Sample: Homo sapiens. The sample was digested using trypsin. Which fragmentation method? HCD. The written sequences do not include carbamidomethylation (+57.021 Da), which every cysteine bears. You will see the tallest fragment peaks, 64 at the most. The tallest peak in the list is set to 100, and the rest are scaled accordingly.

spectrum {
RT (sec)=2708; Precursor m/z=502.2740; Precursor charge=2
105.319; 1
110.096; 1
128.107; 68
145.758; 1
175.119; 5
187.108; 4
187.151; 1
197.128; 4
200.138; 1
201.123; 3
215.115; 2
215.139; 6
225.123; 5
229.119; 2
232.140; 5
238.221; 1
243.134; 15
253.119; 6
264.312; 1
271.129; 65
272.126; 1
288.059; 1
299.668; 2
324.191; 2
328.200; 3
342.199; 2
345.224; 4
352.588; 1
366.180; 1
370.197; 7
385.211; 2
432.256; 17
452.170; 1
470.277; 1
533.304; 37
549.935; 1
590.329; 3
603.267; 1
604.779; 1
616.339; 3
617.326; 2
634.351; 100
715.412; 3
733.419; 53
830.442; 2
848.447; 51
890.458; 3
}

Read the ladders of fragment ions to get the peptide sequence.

A precursor at m/z 502.2740 with charge 2+ means a neutral mass of 1002.533 Da.

y ladder, starting at 19.018 for water plus a proton, read from the C-terminus:
y1 175.119: +156.101 = R
y2 232.140: +57.021 = G
y3 345.224: +113.084 = L/I
y4 432.256: +87.032 = S
y5 533.304: +101.048 = T
y6 634.351: +101.047 = T
y7 733.419: +99.068 = V
y8 848.447: +115.028 = D
Remainder from the last y ion to MH+: 155.09 = L/I with the terminal +42.01

b series, read from the N-terminus, starting from a proton (1.007):
b ion 271.129: +270.122 = residues left unassigned
b ion 370.197: +99.068 = V

The match is [Acetyl]-LDVTTSIGR (calculated mass 1002.535 Da). The masses do not tell L from I, so that choice is not read from the ladders.

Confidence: 0.99
Fragment matches:
* 128.107 = a1
* 175.119 = y1
* 201.123 = internal-VT
* 215.115 = y2-NH3
* 232.140 = y2
* 243.134 = a2
* 253.119 = b2-H2O
* 271.129 = b2
* 328.200 = y3-NH3
* 342.199 = a3
* 345.224 = y3
* 370.197 = b3
* 432.256 = y4
* 533.304 = y5
* 616.339 = y6-H2O
* 617.326 = y6-NH3
* 634.351 = y6
* 715.412 = y7-H2O
* 733.419 = y7
* 830.442 = y8-H2O
* 848.447 = y8